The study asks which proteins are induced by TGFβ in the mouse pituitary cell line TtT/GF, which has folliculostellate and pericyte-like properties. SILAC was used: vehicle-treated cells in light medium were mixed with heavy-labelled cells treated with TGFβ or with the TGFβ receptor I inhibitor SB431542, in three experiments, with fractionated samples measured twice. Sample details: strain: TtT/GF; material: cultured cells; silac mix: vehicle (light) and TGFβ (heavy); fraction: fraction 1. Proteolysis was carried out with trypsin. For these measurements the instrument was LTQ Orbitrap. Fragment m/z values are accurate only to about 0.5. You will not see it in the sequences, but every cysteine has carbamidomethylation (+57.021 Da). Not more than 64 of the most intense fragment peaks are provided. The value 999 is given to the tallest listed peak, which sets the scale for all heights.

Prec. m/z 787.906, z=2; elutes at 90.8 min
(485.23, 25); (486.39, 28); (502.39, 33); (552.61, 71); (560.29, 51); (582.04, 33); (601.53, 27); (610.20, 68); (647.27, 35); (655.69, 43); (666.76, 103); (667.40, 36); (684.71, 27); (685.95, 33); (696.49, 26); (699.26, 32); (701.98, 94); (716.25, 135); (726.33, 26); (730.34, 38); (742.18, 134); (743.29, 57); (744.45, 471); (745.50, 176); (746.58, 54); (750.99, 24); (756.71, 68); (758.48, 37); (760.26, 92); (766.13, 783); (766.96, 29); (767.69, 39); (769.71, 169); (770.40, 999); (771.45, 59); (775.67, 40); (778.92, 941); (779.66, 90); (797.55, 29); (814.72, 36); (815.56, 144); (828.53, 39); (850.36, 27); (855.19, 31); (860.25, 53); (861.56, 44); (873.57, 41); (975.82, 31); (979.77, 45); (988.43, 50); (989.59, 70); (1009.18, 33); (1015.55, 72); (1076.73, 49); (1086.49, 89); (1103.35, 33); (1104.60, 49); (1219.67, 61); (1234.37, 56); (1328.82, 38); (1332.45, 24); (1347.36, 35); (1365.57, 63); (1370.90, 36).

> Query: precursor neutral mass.
M = (m/z − 1.00728) × 2 = 1573.797 Da.

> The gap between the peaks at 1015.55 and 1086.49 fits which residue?
The two peaks differ by 70.94; this matches alanine (A), residue mass 71.04.

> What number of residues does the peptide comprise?
Number of residues: 14.

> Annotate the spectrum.
815.56 = y7, 1015.55 = y9, 1086.49 = y10, 730.34 = y13++, 560.29 = b5, 647.27 = b6, 760.26 = b7, 988.43 = b9, 1365.57 = b12, 742.18 = b7-H2O, 778.92 = precursor-H2O++, 779.66 = precursor-NH3++, 743.29 = b7-H2O iso1

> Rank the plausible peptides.
DMLEASILDTYLGK(+6) 0.99

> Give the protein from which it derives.
T-complex protein 1 subunit theta (Cct8, P42932), residues 491 to 504; number of other genes with the same peptide: 1.

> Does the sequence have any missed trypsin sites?
No, none.

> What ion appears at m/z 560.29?
It is b5 at m/z 560.29: the first 5 residues (DMLEA), charge 1+.